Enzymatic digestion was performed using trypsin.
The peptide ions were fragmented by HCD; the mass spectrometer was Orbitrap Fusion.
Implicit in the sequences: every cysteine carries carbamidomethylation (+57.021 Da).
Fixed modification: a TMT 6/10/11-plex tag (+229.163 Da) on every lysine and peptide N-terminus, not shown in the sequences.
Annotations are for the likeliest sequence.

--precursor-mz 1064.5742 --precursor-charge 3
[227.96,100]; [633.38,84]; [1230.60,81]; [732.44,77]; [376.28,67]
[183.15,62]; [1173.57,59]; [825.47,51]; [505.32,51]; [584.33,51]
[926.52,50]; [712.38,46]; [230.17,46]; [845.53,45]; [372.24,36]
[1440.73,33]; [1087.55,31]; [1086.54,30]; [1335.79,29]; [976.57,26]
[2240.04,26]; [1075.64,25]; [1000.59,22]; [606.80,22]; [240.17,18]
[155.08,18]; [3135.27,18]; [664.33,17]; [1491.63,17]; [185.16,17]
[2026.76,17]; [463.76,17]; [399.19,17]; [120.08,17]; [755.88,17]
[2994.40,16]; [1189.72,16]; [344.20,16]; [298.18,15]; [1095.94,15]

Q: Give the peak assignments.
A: 120.08 F immonium | 155.08 internal GP | 230.17 cleaved tag | 298.18 internal PIS | 344.20 internal IVM | 372.24 b2 | 376.28 y1 | 505.32 y2 | 584.33 b4 | 633.38 y3 | 712.38 b5 | 732.44 y4 | 825.47 b6 | 845.53 y5 | 926.52 b7 | 976.57 y6 | 1075.64 y7 | 1086.54 b8 | 1087.55 b8 isotope | 1173.57 b9 | 1230.60 b10 | 1335.79 y9 | 1440.73 b12

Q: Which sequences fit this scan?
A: AAPDQLTCSGPISESLFIVMLVQEK
ID confidence: very strong, 99%

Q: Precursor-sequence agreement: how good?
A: Referenced to the computed m/z of 1064.5747, the error is -0.5 ppm.

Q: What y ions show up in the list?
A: y1, y2, y3, y4, y5, y6, y7 and y9.

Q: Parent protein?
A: Papilin (Ppn, Q868Z9), residues 294 to 318; the same sequence is also encoded elsewhere (other genes: 1).